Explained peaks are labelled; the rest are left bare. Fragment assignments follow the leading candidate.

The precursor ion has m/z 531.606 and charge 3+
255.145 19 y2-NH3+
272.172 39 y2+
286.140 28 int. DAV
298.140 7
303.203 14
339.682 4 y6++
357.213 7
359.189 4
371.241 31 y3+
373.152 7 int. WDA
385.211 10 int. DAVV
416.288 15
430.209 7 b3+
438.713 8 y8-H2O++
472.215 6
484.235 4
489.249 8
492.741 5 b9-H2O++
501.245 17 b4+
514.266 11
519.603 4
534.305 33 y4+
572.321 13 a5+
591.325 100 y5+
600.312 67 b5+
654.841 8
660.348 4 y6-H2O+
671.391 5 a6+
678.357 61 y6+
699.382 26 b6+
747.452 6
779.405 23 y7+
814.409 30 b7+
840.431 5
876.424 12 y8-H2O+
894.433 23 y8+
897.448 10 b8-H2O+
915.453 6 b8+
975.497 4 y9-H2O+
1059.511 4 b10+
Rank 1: KWDAVVDTSGYVPR, probability 0.99
Elemental formula: C72H109N19O22 | Matched intensity: 86% | Order not shown by the fragments: K1-D3, P13-R14

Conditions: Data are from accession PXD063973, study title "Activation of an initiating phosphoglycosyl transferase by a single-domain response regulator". The sample comes from Myxococcus xanthus DK 1622. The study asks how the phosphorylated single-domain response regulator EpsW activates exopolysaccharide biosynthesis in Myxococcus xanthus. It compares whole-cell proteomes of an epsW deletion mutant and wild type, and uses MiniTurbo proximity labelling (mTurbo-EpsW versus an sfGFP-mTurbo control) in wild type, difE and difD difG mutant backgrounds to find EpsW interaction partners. Protease: trypsin. Fragmentation by HCD; spectra measured on Orbitrap Exploris 480.